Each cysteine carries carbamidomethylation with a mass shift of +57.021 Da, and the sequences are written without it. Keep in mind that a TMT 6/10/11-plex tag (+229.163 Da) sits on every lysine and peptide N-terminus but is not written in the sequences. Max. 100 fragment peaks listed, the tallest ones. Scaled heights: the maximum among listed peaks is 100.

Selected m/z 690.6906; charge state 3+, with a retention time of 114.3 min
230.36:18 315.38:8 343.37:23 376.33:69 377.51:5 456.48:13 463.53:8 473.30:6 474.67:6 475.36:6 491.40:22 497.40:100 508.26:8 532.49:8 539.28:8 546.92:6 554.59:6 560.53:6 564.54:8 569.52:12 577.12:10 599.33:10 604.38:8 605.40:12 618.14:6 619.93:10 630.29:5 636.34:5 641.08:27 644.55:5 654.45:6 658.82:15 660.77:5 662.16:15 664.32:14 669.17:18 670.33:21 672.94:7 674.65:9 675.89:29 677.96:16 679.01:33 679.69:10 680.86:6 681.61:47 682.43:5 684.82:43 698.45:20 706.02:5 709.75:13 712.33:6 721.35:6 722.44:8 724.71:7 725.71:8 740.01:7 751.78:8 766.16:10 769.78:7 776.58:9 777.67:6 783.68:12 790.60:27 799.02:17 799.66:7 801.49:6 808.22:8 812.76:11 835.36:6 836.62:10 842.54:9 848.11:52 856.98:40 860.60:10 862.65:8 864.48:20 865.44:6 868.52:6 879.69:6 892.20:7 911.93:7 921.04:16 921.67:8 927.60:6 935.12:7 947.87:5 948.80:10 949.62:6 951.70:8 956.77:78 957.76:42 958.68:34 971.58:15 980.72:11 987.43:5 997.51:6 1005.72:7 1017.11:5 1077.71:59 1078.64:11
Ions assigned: nothing assigned
First choice: none found
Observed mass: 2069.050 Da

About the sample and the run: Material from Mus musculus was analysed. Proteins were cut into peptides with trypsin. Fragmentation was carried out by CID, with Orbitrap Fusion as the instrument. Fragment tolerance: 0.5 m/z.